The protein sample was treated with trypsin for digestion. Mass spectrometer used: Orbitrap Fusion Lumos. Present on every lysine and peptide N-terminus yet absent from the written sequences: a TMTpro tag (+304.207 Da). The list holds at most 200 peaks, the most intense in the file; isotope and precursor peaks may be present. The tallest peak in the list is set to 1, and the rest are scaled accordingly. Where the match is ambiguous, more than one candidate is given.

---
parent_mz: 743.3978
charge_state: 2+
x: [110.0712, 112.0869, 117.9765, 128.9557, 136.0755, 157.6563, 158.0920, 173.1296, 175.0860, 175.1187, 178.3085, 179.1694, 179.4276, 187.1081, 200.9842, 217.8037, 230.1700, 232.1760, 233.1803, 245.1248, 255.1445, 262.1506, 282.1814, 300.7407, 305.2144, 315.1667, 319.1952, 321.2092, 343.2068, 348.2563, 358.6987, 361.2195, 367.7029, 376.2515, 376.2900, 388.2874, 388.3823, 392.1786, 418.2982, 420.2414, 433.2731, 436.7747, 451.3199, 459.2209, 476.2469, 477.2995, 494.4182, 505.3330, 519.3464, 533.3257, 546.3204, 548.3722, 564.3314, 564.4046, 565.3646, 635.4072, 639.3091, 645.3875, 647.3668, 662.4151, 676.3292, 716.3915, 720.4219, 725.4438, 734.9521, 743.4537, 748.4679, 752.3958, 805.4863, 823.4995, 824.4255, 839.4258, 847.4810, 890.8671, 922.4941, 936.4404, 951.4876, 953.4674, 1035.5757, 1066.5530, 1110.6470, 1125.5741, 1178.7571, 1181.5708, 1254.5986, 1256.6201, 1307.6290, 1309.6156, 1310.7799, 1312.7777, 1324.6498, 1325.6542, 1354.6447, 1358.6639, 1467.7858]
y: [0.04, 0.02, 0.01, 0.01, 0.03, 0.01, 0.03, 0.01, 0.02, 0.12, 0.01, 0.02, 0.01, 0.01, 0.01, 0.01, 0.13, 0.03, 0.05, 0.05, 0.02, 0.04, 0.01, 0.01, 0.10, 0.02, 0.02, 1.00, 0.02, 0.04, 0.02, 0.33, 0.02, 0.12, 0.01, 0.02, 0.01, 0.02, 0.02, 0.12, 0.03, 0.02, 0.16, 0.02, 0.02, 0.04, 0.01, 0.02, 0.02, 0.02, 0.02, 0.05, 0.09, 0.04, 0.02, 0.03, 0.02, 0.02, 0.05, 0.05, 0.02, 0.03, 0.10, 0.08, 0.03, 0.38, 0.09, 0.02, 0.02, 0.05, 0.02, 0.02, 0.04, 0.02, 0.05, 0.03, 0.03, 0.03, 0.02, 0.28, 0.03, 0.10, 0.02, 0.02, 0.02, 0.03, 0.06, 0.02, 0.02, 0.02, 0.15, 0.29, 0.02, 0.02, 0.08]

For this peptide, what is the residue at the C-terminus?
R, that is, arginine.

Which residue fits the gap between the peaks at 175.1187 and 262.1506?
The spacing of 87.0319 matches serine (S), whose residue mass is 87.0320.

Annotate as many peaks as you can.
- y(1) +R, 175.12
- y(2) +S, 262.15
- y(3) +V, 361.22
- y(4) +D, 476.25
- y(5) +Y, 639.31
- y(6) +L, 752.40
- y(7) +S, 839.43
- y(8) +N, 953.47
- y(9) +I, 1066.55
- b(1) +D, 420.24
- b(2) +I, 533.33
- b(3) +N, 647.37
- b(5) +SL, 847.48
- b(7) +YD, 1125.57
- y(1)-NH3, 158.09
- y(2)-NH3, 245.12
- y(3)-H2O, 343.21
- y(4)-NH3, 459.22
- y(8)-NH3, 936.44
- b(4)-H2O, 716.39
- a(2), 505.33
- internal-INS, 315.17
- internal-LYD, 392.18
- immonium R-NH3, 112.09
- immonium Y, 136.08
- whole tag, 305.21

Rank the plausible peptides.
  DINSLYDVSR, near certain, 99%

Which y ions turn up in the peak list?
y1, y2, y3, y4, y5, y6, y7, y8 and y9.

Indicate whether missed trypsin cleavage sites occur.
Zero missed sites.

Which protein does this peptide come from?
1-phosphatidylinositol 4,5-bisphosphate phosphodiesterase gamma-2 (Plcg2, Q8CIH5), residues 748 to 757.